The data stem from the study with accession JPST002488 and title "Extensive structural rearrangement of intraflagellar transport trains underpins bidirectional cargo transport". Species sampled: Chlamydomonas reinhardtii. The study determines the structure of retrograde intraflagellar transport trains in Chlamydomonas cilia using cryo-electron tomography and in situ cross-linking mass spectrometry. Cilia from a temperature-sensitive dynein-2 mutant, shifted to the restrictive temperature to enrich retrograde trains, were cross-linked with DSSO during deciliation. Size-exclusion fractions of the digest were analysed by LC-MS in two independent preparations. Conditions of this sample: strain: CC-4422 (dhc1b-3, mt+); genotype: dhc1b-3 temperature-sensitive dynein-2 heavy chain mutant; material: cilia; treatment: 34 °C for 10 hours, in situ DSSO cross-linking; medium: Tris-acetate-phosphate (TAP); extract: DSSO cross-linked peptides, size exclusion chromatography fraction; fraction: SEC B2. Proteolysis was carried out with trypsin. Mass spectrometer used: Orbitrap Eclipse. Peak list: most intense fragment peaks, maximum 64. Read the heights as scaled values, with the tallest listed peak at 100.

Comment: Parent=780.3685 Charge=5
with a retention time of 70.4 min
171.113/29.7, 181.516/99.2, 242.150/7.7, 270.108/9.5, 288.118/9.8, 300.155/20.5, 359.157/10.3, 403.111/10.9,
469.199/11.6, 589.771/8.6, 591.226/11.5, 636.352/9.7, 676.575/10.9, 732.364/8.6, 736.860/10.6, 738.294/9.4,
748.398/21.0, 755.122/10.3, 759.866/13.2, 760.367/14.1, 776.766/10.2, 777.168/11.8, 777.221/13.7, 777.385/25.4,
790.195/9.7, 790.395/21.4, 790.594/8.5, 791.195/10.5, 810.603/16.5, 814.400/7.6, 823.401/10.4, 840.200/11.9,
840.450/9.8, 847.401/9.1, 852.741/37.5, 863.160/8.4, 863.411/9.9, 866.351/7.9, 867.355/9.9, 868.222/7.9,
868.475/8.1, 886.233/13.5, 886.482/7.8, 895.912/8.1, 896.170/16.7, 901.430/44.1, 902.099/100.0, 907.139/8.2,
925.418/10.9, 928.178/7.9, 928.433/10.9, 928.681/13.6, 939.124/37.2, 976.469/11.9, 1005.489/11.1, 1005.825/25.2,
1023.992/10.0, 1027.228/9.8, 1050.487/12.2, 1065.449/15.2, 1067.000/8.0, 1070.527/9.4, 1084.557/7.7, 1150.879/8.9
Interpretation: AVEMC[Carbamidomethyl]FQAQLFDVLQHITDDMTPEKSDPNLYNK
Confidence: good, 90%
Next best: none
Elemental formula: C170H261N43O56S3 | Theoretical neutral mass: 3896.8059 Da | Precursor mass error: +0.0 ppm | Bonds covered: 7 of 32 | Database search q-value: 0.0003 | Precursor neutral mass: 3896.806 Da | Stretches of unproven order: A1-V2, M4-C5, A8-Q9, L10-D27, P28-K33
Interpreted peaks: b2 171.113; b3 300.155; b5 591.226; b6 738.294; y6 748.398; y13-H2O++ 759.866; y13-H2O++ isotope 760.367; parent-H2O^5 776.766; b7 866.351; y16-H2O++ 925.418; y18-H2O++ 1050.487; b9 1065.449